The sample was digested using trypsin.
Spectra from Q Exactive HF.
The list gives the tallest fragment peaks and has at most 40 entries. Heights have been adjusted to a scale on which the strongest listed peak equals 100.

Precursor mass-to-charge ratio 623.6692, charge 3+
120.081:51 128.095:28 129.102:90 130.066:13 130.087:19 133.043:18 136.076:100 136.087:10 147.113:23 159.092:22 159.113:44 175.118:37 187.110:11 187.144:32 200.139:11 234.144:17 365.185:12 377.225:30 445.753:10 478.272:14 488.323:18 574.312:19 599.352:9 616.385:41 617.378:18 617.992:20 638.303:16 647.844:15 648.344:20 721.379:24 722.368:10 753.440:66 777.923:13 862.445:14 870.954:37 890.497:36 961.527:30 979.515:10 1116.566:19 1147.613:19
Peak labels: 175.118 -> y1, 488.323 -> y4, 616.385 -> y5, 753.440 -> y6, 377.225 -> y6 2+, 890.497 -> y7, 445.753 -> y7 2+, 961.527 -> y8, 1147.613 -> y9, 574.312 -> y9 2+, 647.844 -> y10 2+, 721.379 -> y11 2+, 777.923 -> y12 2+, 870.954 -> y14 2+, 979.515 -> b8, 1116.566 -> b9, 599.352 -> y5-NH3, 862.445 -> y14-NH3 2+, 617.992 -> p-NH3 3+, 120.081 -> imm F, 159.092 -> imm W, 648.344 -> y10 2+ M+1
Top candidate: KGELFFWAHHQLTVR [99%]
Molecular formula: C89H129N25O20; Monoisotopic mass: 1867.9846 Da; Error: +0.6 ppm; Intensity explained: 53%; Backbone bonds with an ion: 11 of 14; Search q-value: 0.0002; Order not shown by the fragments: G2-E3, L12-V14